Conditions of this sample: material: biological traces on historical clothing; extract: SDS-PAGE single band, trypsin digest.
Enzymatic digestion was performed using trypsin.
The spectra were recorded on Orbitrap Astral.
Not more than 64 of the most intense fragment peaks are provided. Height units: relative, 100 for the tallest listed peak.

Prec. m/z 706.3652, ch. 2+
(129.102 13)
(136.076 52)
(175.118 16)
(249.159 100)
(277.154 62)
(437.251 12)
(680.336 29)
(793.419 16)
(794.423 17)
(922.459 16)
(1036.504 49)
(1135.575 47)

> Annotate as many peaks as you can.
- 175.118: y1
- 437.251: y3
- 680.336: y5
- 793.419: y6
- 922.459: y7
- 1036.504: y8
- 1135.575: y9
- 277.154: b2
- 249.159: a2
- 136.076: imm Y

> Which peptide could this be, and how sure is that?
YIVNEIQDVYR
Certainty: secure

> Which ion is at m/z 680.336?
The peak at m/z 680.336 comes from y5, that is, the last 5 residues (QDVYR), charge 1+.

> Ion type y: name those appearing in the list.
y1, y3, y5, y6, y7, y8 and y9.